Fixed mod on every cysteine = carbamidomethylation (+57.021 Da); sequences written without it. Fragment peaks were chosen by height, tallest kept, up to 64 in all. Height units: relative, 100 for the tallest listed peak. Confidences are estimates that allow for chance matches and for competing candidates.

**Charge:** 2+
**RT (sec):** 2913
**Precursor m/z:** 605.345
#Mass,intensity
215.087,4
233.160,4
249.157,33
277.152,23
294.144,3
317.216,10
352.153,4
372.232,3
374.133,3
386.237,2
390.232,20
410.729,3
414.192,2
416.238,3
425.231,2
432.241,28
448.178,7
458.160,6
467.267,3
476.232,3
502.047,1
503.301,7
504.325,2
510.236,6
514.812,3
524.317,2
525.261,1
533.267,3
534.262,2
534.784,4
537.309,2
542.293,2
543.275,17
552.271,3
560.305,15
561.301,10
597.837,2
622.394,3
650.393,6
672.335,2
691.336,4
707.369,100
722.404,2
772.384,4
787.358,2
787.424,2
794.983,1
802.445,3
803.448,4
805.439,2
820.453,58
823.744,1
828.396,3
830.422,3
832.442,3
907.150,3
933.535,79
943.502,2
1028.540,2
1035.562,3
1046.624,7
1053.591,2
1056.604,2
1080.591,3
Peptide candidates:
  YLLLFQDGLK [near certain]
Mods: none
Formula: C59H92N12O15
Monoisotopic mass: 1208.6805 Da
Explained intensity: 76%
Cleavages seen: 7 of 9
Protein match: Minor tail protein (30, Q9B091)
Location: 182-191
Protein's organism: Mycobacterium phage
Precursor neutral mass: 1208.675 Da
Order taken from the database: G8-K10
Explained peaks: a2 (249.157), b2 (277.152), y3 (317.216), b3-H2O (372.232), b3 (390.232), y7(2+) (410.729), y4 (432.241), internal FQDG (448.178), y8(2+) (467.267), y9-H2O(2+) (514.812), y5-H2O (542.293), y5-NH3 (543.275), y5 (560.305), a5 (622.394), b5 (650.393), y6 (707.369), y7-H2O (802.445), y7 (820.453), y8 (933.535), y9 (1046.624)

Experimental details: Organism: Mycobacterium phage Bxb1. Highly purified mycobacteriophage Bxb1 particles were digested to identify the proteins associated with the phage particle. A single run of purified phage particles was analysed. The protease here was trypsin. MS used: timsTOF Pro 2.